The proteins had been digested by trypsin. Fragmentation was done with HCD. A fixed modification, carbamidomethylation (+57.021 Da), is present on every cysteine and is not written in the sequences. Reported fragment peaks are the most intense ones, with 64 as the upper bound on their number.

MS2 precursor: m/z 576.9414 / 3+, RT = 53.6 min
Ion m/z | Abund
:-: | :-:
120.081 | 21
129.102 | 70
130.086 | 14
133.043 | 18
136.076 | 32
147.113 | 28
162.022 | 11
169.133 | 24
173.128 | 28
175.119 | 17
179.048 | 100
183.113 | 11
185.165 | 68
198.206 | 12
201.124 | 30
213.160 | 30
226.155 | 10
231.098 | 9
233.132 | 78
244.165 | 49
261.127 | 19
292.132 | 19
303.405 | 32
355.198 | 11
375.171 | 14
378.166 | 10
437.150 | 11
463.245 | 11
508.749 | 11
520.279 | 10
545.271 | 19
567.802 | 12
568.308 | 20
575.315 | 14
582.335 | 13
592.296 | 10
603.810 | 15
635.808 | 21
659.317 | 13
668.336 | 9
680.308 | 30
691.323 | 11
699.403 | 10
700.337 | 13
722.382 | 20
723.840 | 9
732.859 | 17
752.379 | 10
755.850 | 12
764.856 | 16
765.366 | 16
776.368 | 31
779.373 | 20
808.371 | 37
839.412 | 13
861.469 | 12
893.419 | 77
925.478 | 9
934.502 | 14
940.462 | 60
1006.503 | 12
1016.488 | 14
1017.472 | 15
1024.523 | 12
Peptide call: LSEESGEM[Oxidation]KFTEVAR - almost certain
Mods: oxidation on M8
Elemental formula: C72H117N19O28S
Theoretical neutral mass: 1727.8036 Da
Mass error: -0.7 ppm
Matched intensity: 23%
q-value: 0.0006
Neutral mass: 1727.802 Da
Order not shown by the fragments: G6-K9, T11-A14
Matched peaks: y1+ at 175.119; y5+ at 575.315; y6+ at 722.382; y10++ at 592.296; y11++ at 635.808; y12++ at 700.337; y13++ at 764.856; y14++ at 808.371; b2+ at 201.124; y11-CH4SO++ at 603.810; y12-CH4SO++ at 668.336; y12-H2O++ at 691.323; y13-CH4SO++ at 732.859; y13-H2O++ at 755.850; y14-CH4SO++ at 776.368; b2-H2O+ at 183.113; a2+ at 173.128; F immonium at 120.081
Looks chimeric with: M[Oxidation]INVCFEPK [z=2] - y1+ at 147.113; y2+ at 244.165; b2+ at 261.127; b3+ at 375.171; y4+ at 520.279; y5+ at 680.308; y6+ at 779.373; y7+ at 893.419; y8+ at 1006.503